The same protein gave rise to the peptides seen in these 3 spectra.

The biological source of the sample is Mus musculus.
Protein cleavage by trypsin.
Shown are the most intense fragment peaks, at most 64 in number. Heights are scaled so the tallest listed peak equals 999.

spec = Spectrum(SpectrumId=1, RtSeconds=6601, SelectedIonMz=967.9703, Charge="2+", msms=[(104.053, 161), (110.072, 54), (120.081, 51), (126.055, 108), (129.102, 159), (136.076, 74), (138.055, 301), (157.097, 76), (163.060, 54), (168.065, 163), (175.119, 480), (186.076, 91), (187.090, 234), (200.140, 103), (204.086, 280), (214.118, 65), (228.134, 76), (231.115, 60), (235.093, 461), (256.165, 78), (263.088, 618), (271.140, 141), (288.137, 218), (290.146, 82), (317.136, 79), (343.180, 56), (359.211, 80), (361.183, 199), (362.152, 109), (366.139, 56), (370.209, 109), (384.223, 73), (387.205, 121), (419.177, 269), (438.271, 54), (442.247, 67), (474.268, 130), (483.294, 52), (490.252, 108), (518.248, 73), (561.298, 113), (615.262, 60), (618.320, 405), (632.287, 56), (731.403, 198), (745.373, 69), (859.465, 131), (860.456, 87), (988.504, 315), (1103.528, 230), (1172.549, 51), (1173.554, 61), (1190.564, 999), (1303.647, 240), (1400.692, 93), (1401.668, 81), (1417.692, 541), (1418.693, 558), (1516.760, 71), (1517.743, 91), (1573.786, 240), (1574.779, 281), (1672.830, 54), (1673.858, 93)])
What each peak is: y1 (175.12); y2 (290.15); y3 (361.18); y4 (474.27); y5 (561.30); y6 (618.32); y7 (731.40); y8 (859.47); y9 (988.50); y10 (1103.53); y11 (1190.56); y12 (1303.65); y13 (1417.69); y14 (1516.76); y15 (1573.79); b2 (263.09); b3 (362.15); b4 (419.18); b5 (518.25); b6 (632.29); b7 (745.37); y11-H2O (1172.55); b6-NH3 (615.26); a2 (235.09); a5 (490.25); internal VG-CO (129.10); internal VG (157.10); internal NI-CO (200.14); internal VN (214.12); internal NI (228.13); internal MV (231.12); internal VGV (256.17); internal GVN (271.14); internal MVG (288.14); internal VGVN (370.21); internal GVNI (384.22); internal MVGV (387.21); M immonium (104.05); y11-H2O iso1 (1173.55); y13 iso1 (1418.69); y15 iso1 (1574.78)
Candidate: MMVGVNISDEQLGSIADR
Match probability: 99%
Next best: none close

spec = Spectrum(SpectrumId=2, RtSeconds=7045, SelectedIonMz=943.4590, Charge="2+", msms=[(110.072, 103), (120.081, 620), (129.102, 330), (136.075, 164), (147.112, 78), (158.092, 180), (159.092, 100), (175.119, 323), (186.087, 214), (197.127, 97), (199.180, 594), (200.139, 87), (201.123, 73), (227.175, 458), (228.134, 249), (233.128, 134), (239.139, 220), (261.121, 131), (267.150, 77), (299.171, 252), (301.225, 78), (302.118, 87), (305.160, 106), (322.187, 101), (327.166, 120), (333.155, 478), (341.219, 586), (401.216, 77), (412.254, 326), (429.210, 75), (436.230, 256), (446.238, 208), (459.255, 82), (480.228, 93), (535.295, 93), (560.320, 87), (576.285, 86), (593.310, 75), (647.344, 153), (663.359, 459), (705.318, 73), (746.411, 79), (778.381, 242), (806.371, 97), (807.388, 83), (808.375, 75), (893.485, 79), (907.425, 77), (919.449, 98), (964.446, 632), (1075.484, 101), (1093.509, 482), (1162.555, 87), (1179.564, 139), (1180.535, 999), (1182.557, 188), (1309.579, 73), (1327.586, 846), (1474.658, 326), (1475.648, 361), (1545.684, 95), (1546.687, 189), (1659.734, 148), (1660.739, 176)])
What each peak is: y1 (175.12); y2 (322.19); y3 (436.23); y4 (535.30); y5 (663.36); y6 (778.38); y7 (907.43); y8 (964.45); y10 (1180.54); y11 (1327.59); y12 (1474.66); y13 (1545.68); y14 (1659.73); b2 (227.18); b3 (341.22); b4 (412.25); y1-NH3 (158.09); y2-NH3 (305.16); y9-H2O (1075.48); y11-H2O (1309.58); a2 (199.18); internal NA (186.09); internal IN-CO (200.14); internal IN (228.13); internal INA (299.17); internal NAF (333.16); internal INAF (446.24); F immonium (120.08); y14 iso1 (1660.74)
Candidate: IINAFFSEGEDQVNFR
Match probability: 99%
Next best: none close

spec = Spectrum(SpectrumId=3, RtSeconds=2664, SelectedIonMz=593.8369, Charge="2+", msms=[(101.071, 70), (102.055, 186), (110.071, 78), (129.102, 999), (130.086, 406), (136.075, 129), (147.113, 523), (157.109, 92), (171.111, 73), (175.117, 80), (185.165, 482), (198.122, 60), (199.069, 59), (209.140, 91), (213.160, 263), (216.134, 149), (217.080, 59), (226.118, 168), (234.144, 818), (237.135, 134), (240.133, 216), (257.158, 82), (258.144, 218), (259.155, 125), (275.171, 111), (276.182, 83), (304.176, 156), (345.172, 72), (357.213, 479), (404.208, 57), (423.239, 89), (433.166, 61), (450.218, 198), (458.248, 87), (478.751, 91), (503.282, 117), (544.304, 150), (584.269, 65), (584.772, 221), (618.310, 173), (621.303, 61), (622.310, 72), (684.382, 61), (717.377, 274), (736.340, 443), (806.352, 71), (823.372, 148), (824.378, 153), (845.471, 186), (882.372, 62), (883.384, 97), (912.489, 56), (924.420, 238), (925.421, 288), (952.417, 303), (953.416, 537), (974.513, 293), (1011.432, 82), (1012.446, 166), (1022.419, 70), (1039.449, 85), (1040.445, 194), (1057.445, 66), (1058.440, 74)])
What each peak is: y1 (147.11); y2 (275.17); y4 (503.28); y5 (618.31); y6 (717.38); y7 (845.47); y7(2+) (423.24); y8 (974.51); y9(2+) (544.30); b2 (213.16); y1-H2O (129.10); y1-NH3 (130.09); y2-NH3 (258.14); y8-H2O(2+) (478.75); b5-H2O(2+) (276.18); a2 (185.17); internal EKV (357.21); Q immonium (101.07); E immonium (102.06)
Candidate: VLEKVDVEQK
Match probability: 99%
Next best: none close
Probable second peptide in the scan: RFPGYDSESK (2+, m/z 593.28): y2 (234.14); b2 (304.18); y4 (450.22); b4 (458.25); b6 (736.34); b7 (823.37); b8 (952.42); b9 (1039.45)

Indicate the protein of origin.
Calcineurin B homologous protein 1 (Chp1, P61022).

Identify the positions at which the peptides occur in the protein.
IINAFFSEGEDQVNFR (66-81), MMVGVNISDEQLGSIADR (141-158), VLEKVDVEQK (179-188).

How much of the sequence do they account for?
Together they cover 44 out of 195 residues (23%).